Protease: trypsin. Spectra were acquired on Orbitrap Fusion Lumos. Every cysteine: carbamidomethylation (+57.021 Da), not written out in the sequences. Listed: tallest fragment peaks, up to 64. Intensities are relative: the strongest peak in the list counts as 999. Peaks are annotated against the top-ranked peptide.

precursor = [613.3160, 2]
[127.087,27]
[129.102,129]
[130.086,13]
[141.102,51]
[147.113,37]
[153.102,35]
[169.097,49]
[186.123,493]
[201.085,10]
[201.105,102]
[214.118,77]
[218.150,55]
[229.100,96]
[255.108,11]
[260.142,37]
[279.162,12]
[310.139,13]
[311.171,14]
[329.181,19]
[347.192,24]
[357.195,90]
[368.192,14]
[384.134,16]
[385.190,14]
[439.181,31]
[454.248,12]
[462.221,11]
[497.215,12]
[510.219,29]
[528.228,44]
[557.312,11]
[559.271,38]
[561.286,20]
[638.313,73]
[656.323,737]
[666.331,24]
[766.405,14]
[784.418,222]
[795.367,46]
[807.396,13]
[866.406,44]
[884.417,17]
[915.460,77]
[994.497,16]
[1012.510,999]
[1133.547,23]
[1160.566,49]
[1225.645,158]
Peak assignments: 147.113 y1 +K, 218.150 y2 +A, 347.192 y3 +E, 462.221 y4 +D, 559.271 y5 +P, 656.323 y6 +P, 784.418 y7 +K, 915.460 y8 +M, 1012.510 y9 +P, 214.118 b2 +NV, 311.171 b3 +P, 129.102 y1-H2O, 130.086 y1-NH3, 329.181 y3-H2O, 638.313 y6-H2O, 766.405 y7-H2O, 994.497 y9-H2O, 186.123 a2, 201.085 int EA, 201.105 int PM-CO, 229.100 int PM, 260.142 int MK, 310.139 int PPD, 357.195 int PMK, 439.181 int PPDE, 454.248 int PMKP, 510.219 int PPDEA, 666.331 int PMKPPD
Assignment: NVPMKPPDEAK
Est. probability: 0.99
PTMs: none | Theoretical neutral mass: 1224.6173 Da | Precursor mass error: +0.2 ppm | Share of listed intensity explained: 84% | Bond coverage: 9 of 10 | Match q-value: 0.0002 | Neutral mass: 1224.617 Da | Stretches of unproven order: N1-V2